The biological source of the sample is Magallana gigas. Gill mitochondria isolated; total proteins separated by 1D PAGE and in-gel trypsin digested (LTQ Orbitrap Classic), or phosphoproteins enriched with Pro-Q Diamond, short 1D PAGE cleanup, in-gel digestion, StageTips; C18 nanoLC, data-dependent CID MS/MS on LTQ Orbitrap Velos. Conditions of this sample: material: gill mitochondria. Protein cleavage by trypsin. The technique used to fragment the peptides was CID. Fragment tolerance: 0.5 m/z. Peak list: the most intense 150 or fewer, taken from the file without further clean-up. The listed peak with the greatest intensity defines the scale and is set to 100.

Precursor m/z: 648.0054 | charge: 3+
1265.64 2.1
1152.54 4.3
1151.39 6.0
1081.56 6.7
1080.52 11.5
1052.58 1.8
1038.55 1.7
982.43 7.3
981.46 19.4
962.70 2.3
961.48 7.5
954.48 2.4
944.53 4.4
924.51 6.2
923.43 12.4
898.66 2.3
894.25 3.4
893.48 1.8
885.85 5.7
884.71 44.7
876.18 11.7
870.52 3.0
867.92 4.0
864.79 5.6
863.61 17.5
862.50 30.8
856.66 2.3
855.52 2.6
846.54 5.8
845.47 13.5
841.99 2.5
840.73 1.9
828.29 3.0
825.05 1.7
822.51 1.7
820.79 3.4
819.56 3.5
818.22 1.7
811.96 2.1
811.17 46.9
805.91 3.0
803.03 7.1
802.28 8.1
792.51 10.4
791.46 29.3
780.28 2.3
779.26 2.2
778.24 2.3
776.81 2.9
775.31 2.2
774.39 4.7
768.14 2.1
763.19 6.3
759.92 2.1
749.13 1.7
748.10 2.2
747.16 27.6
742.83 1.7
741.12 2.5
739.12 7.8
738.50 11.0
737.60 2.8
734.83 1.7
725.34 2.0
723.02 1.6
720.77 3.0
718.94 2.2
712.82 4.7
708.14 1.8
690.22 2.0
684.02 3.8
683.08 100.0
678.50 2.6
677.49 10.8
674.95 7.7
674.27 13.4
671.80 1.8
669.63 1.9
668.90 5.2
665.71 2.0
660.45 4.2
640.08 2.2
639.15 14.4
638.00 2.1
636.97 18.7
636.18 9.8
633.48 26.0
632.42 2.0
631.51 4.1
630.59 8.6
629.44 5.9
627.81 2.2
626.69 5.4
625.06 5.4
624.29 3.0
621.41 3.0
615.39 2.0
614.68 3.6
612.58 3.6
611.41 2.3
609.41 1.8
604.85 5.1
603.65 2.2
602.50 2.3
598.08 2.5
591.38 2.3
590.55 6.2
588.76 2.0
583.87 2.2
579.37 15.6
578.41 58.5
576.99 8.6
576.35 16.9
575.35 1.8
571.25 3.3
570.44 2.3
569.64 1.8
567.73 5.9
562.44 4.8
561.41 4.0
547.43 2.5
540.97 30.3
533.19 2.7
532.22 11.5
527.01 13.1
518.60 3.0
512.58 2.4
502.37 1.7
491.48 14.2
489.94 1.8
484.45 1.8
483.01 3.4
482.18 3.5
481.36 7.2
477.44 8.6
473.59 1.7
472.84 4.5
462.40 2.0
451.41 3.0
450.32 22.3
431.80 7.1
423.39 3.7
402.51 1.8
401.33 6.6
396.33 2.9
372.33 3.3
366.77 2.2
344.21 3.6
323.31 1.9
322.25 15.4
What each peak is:
322.25,y2
401.33,b4
402.51,b4 isotope
450.32,y3
451.41,y3 isotope
491.48,b9^2
540.97,b10^2
576.35,b11^2
578.41,y4
579.37,y4 isotope
633.48,b12^2
677.49,y5
678.50,y5 isotope
683.08,b13^2
747.16,b14^2
791.46,y6
792.51,y6 isotope
811.17,b15^2
845.47,y7-17
846.54,y7-17 isotope
862.50,y7
863.61,y7 isotope
884.71,b16^2
961.48,y8
981.46,b9
982.43,b9 isotope
1080.52,b10
1081.56,b10 isotope
1265.64,b12
Plausible peptides:
1. GVMLTHDNIVANVQQFR | near certain
Elemental formula: C84H136N26O25S | Share of listed intensity explained: 55% | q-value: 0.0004 | Neutral mass: 1940.994 Da